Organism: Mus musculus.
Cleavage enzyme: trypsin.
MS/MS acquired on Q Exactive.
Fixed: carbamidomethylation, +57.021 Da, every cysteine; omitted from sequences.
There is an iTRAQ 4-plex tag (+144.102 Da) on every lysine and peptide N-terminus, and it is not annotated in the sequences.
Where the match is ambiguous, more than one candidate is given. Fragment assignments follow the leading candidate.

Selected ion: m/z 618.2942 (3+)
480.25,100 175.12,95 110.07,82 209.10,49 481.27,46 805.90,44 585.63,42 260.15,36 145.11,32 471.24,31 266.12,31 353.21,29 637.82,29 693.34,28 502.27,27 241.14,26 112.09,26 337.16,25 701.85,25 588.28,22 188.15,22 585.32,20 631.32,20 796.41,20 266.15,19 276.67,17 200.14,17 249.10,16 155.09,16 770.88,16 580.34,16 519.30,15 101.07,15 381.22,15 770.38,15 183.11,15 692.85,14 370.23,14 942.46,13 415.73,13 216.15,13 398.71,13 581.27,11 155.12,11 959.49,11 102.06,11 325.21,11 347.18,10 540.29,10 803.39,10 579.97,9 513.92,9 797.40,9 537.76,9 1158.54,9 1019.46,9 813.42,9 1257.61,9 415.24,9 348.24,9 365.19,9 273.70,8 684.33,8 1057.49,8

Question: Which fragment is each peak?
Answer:
* 175.12 = y1+ +R
* 519.30 = y4+ +STR
* 260.15 = y4++
* 381.22 = y6++ +LE
* 216.15 = b1+ +A
* 353.21 = b2+ +H
* 481.27 = b3+ +Q
* 241.14 = b3++
* 580.34 = b4+ +V
* 796.41 = b6+ +TD
* 398.71 = b6++
* 415.24 = y3-NH3+
* 502.27 = y4-NH3+
* 631.32 = y5-NH3+
* 415.73 = y7-H3PO4++
* 959.49 = y8-H3PO4+
* 480.25 = y8-H3PO4++
* 537.76 = y9-H3PO4++
* 588.28 = y10-H3PO4++
* 637.82 = y11-H3PO4++
* 701.85 = y12-H3PO4++
* 770.38 = y13-H3PO4++
* 188.15 = a1+
* 325.21 = a2+
* 585.63 = parent-H3PO4+++
* 266.12 = int. HQ
* 365.19 = int. HQV
* 101.07 = Q immonium
* 102.06 = E immonium
* 110.07 = H immonium
* 112.09 = R-NH3 immonium
* 145.11 = intact tag
* 770.88 = y13-H3PO4++ 13C

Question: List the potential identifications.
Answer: AHQVTDES(ph)LESTRR
ID confidence: high, 99%